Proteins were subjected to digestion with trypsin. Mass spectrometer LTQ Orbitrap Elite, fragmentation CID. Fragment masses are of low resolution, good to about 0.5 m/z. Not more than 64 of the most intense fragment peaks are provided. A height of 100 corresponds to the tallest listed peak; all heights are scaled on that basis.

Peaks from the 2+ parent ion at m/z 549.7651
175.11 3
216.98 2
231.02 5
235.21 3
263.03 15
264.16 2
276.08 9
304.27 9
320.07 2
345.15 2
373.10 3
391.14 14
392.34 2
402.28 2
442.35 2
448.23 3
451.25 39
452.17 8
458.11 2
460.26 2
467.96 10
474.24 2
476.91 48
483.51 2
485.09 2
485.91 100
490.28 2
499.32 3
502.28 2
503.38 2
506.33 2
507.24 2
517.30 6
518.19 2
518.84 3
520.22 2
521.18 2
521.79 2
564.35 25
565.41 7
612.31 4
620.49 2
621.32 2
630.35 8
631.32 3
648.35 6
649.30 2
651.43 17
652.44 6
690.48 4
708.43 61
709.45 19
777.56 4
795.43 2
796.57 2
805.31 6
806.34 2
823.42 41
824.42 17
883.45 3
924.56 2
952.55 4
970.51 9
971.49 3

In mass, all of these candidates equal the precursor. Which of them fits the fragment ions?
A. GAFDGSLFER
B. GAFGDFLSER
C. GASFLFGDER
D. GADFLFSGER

A fits best.

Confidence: almost certain, 99%
Ions assigned:
  175.11 y1
  304.27 y2
  451.25 y3
  564.35 y4
  651.43 y5
  708.43 y6
  823.42 y7
  970.51 y8
  485.91 y8 2+
  276.08 b3
  391.14 b4
  448.23 b5
  648.35 b7
  795.43 b8
  924.56 b9
  690.48 y6-H2O
  952.55 y8-H2O
  476.91 y8-H2O 2+
  373.10 b4-H2O
  517.30 b6-H2O
  630.35 b7-H2O
  452.17 y3 M+1
  565.41 y4 M+1
  631.32 b7-H2O M+1
  649.30 b7 M+1
  652.44 y5 M+1
  709.45 y6 M+1
  824.42 y7 M+1
  971.49 y8 M+1